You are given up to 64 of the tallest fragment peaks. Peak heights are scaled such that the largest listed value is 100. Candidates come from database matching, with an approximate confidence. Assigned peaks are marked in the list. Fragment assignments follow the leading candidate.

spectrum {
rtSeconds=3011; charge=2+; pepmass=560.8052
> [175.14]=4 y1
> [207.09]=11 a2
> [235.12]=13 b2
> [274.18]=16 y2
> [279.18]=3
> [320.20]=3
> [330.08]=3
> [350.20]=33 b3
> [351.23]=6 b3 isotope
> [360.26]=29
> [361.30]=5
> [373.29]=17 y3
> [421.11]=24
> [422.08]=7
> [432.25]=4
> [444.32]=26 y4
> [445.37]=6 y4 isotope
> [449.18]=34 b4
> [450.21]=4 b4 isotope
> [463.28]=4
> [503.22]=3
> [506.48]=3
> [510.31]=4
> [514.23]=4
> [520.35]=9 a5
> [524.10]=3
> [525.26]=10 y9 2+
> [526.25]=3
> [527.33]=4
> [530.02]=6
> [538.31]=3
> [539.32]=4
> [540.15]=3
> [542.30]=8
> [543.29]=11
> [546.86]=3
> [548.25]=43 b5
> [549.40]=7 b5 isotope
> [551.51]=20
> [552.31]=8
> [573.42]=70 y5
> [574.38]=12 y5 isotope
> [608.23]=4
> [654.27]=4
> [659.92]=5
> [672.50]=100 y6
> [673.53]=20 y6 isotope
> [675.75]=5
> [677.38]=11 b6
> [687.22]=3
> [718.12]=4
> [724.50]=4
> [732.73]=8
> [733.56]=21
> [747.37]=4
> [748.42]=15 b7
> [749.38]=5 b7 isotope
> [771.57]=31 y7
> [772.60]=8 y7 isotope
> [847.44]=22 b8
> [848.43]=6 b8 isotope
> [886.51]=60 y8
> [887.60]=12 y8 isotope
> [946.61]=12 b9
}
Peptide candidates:
  AYDVVEAVVR - 0.99
Molecular formula: C50H81N13O16; Error: +3.1 ppm; Explained intensity: 73%; Cleavages seen: 9 of 9; Precursor neutral mass: 1119.596 Da

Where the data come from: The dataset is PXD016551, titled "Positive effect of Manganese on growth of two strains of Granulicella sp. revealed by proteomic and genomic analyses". Sample from Granulicella sp. Recorded for this sample: strain: WH15; genome: CP042596; material: cells (cytosolic protein extract); time: day 4 of growth; medium: PSYL5 medium. Digestion protease: trypsin. Instrument = LTQ Orbitrap Velos; fragmentation = CID. Fragment m/z values are accurate only to about 0.5.